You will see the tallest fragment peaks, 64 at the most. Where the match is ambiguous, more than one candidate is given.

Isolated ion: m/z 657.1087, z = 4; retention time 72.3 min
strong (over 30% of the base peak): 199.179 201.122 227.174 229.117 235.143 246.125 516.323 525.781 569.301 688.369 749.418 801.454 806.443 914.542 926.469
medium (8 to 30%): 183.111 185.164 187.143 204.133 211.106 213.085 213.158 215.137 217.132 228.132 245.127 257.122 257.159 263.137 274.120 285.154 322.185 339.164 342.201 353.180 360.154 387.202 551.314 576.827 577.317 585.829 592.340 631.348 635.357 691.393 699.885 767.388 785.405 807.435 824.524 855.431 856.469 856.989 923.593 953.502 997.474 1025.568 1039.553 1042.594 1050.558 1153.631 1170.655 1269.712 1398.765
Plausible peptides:
* IILDDNTETIVEVQQLLGDNKVR [firm, 99%]
Theoretical neutral mass: 2624.4021 Da
Share of listed intensity explained: 59%
Cleavages seen: 12 of 22
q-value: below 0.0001
Source protein: ATP synthase subunit beta, chloroplastic (atpB, A0T0D2)
Residues: 37-59
Taxon: Phaeodactylum tricornutum
Measured neutral mass: 2624.406 Da
Annotated peaks:
ion	m/z
internal-IV-CO	185.164
internal-TI-CO	187.143
a2	199.179
internal-LD-CO	201.122
internal-IV	213.158
internal-TI	215.137
b2	227.174
internal-VQ	228.132
internal-LD	229.117
internal-QQ	257.122
y2-NH3	257.159
internal-ILD	342.201
y4	516.323
y10-H2O++	576.827
y10-NH3++	577.317
y10++	585.829
y5	631.348
y11++	635.357
y6	688.369
y12++	699.885
y13++	749.418
b7-H2O	767.388
b7	785.405
y7	801.454
y8	914.542
b9-H2O	997.474
y9-NH3	1025.568
y9	1042.594
y10-NH3	1153.631
y10	1170.655
y11	1269.712
y12	1398.765

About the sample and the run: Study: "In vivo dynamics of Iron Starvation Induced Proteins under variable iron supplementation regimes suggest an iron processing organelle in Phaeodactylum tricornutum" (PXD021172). Organism: Phaeodactylum tricornutum. Cells grown in Mf medium, then 3 days iron-deficient ± 1 µM Ga(III)-DFCH; sonication with digitonin, acetone precipitation, trypsin digestion, ZipTip desalting; nanoLC C18 50 cm, 2 h gradient, Q Exactive Plus, HCD Top20 DDA. Digestion enzyme: trypsin. Analysis was carried out on Q Exactive Plus.